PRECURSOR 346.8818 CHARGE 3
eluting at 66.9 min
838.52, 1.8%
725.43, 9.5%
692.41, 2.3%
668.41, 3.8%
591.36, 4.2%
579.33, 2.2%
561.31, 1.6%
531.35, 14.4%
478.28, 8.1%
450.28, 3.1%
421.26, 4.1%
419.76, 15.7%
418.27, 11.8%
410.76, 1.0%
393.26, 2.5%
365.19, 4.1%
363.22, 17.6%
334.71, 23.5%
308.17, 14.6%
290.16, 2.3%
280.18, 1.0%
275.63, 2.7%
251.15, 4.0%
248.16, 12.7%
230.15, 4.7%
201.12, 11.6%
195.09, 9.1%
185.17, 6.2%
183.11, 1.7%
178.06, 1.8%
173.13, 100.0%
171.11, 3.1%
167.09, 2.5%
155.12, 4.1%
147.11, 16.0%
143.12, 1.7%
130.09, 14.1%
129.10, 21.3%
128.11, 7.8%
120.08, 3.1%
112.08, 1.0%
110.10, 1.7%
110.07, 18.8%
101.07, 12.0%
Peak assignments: immonium H 110.07 | y1-H2O 129.10 | y1-NH3 130.09 | int LG-CO 143.12 | y1 147.11 | int GH-CO 167.09 | int LG 171.11 | a2 173.13 | b2-H2O 183.11 | int GH 195.09 | b2 201.12 | y2-H2O 230.15 | y2 248.16 | int HL 251.15 | y8³⁺ 280.18 | int LGH 308.17 | y6²⁺ 334.71 | y7²⁺ 363.22 | int GHLG 365.19 | y8-H2O²⁺ 410.76 | y4 418.27 | y8²⁺ 419.76 | int LGHL 421.26 | y5 531.35 | y6 668.41 | y7 725.43 | y8 838.52
Assignment: TVLGHLGITK [99%]
Molecular formula: C47H83N13O13
Matched intensity: 84%
Backbone bonds with an ion: 7 of 9
Neutral mass: 1037.624 Da

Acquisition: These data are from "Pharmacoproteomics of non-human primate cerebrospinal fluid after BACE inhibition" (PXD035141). Taxonomy: Macaca mulatta. Sample conditions: material: cerebrospinal fluid. Protein digestion was performed with trypsin. MS/MS on Q Exactive, fragmentation by HCD.